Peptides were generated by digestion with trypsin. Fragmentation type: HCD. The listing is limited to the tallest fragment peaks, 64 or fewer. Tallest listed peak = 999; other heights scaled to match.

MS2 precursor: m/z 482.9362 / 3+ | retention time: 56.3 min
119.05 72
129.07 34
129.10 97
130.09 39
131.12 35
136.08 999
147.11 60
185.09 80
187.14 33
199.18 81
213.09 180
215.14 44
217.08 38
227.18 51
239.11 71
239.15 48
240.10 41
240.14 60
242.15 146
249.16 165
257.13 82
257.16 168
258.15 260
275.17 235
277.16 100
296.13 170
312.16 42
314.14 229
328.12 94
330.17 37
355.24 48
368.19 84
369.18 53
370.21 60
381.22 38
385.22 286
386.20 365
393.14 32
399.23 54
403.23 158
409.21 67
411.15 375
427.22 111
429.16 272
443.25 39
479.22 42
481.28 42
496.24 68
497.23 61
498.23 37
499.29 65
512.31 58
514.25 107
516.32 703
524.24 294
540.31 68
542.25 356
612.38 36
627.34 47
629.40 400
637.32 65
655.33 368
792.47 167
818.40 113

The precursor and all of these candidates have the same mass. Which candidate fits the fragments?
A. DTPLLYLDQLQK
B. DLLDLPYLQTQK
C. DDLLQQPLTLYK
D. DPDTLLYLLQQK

Best fit: D
Ion matches (b and y): 7 for A, 2 for B, 1 for C and 12 for D.

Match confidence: almost certain
Assigned peaks: 129.10 [y1-H2O], 130.09 [y1-NH3], 136.08 [imm. Y], 147.11 [y1], 185.09 [a2], 187.14 [TL-CO internal], 199.18 [LL-CO internal], 213.09 [b2], 215.14 [TL internal], 217.08 [DT internal], 227.18 [LL internal], 242.15 [LQ internal], 249.16 [LY-CO internal], 257.13 [QQ internal], 257.16 [y2-H2O], 258.15 [y2-NH3], 275.17 [y2], 277.16 [LY internal], 296.13 [PDT-H2O internal], 312.16 [DTL-H2O internal], 314.14 [PDT internal], 328.12 [b3], 330.17 [DTL internal], 355.24 [LLQ internal], 370.21 [LQQ internal], 385.22 [y3-H2O], 386.20 [y3-NH3], 403.23 [y3], 411.15 [b4-H2O], 427.22 [PDTL internal], 429.16 [b4], 443.25 [DTLL internal], 499.29 [y4-NH3], 514.25 [a5], 516.32 [y4], 524.24 [b5-H2O], 540.31 [PDTLL internal], 542.25 [b5], 612.38 [y5-NH3], 627.34 [a6], 629.40 [y5], 637.32 [b6-H2O], 655.33 [b6], 792.47 [y6], 818.40 [b7]